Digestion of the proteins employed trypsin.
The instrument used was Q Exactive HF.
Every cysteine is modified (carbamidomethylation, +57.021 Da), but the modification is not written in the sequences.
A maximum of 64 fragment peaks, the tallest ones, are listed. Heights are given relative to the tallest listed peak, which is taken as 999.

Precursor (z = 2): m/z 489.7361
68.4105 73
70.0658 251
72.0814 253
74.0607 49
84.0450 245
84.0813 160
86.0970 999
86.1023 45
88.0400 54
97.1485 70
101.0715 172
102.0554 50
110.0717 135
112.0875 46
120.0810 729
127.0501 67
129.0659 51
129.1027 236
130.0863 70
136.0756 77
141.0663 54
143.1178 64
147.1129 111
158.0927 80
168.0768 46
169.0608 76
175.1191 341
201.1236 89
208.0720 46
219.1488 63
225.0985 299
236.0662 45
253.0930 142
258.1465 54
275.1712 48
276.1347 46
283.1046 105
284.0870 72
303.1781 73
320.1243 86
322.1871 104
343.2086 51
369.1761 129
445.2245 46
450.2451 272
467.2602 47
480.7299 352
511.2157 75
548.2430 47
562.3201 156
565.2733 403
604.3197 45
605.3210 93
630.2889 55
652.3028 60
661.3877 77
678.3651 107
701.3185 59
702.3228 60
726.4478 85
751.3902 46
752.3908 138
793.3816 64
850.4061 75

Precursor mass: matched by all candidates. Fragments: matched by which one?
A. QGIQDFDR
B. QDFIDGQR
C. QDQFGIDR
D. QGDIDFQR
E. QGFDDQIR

Answer: D (QGDIDFQR).

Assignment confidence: 0.99
Labelled peaks: imm(Q-NH3) 84.05, imm(L/I) 86.10, imm(D) 88.04, a(1) 101.07, imm(R-NH3) 112.09, imm(F) 120.08, a(2) 158.09, b(2)-H2O 168.08, b(2)-NH3 169.06, y(1) 175.12, int(FQ) 276.13, b(3)-H2O 283.10, b(3)-NH3 284.09, y(2) 303.18, y(3) 450.25, precursor-H2O++ 480.73, b(5)-H2O 511.22, y(4)-NH3 548.24, y(4) 565.27, y(6) 793.38, y(7) 850.41